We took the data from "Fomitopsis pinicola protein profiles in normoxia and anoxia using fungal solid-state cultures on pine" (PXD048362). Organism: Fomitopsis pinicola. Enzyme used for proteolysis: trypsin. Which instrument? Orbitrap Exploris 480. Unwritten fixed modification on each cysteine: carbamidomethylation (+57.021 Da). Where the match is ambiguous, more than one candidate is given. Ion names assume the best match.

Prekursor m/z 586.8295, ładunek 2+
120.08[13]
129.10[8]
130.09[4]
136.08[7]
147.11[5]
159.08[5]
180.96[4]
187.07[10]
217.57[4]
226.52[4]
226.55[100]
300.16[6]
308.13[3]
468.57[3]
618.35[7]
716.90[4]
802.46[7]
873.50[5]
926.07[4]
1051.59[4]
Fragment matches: {"y1-H2O": 129.10, "y1-NH3": 130.09, "y1": 147.11, "a2": 159.08, "b2": 187.07, "b3": 300.16, "y6": 618.35, "y8": 802.46, "y9": 873.50}
Match: DALAALAEIASK [0.90]
Modifications: none | Theoretical neutral mass: 1171.6449 Da | Precursor error: -0.3 ppm | Backbone bonds with an ion: 5 of 11 | Protein: VWFA domain-containing protein (FOMPIDRAFT_1125795, S8FKA5) | Measured neutral mass: 1171.644 Da